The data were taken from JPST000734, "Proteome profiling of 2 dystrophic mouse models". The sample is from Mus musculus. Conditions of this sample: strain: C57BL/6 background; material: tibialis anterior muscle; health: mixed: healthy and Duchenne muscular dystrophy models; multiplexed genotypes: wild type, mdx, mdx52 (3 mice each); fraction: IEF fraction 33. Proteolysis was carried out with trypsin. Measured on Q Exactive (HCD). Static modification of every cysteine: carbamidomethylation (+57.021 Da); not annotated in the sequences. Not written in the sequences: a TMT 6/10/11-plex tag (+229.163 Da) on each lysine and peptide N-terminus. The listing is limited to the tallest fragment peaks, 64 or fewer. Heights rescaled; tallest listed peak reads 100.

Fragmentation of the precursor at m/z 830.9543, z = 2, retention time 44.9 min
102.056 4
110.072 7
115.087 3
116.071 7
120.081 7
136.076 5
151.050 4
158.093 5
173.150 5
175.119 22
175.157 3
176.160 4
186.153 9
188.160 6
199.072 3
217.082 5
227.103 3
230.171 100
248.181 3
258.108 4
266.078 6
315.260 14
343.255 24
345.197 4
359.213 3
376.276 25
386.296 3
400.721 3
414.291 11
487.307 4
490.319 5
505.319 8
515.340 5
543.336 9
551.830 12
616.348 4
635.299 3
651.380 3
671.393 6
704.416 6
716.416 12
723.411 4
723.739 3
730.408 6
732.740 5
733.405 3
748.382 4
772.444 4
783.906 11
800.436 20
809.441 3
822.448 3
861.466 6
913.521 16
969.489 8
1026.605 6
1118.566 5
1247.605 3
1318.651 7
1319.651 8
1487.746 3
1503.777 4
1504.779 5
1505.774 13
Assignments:
y1 +R	175.119
y5	635.299
y6 +I	748.382
y7 +L	861.466
y9 +QE	1118.566
y10 +E	1247.605
y11 +A	1318.651
b1 +L	343.255
b2 +A	414.291
b3 +E	543.336
b4 +Q	671.393
b5 +E	800.436
b6 +L	913.521
b7 +I	1026.605
y1-NH3	158.093
a1	315.260
a2	386.296
a3	515.340
a5	772.444
immonium E	102.056
intact tag	230.171
y11 iso1	1319.651
Top hit: LAEQELIETSE(+14.02)R, 0.45; else LAEQELIE(+14.02)TSER, 0.45
Same sequence; the site is what is uncertain.
Measured neutral mass: 1659.894 Da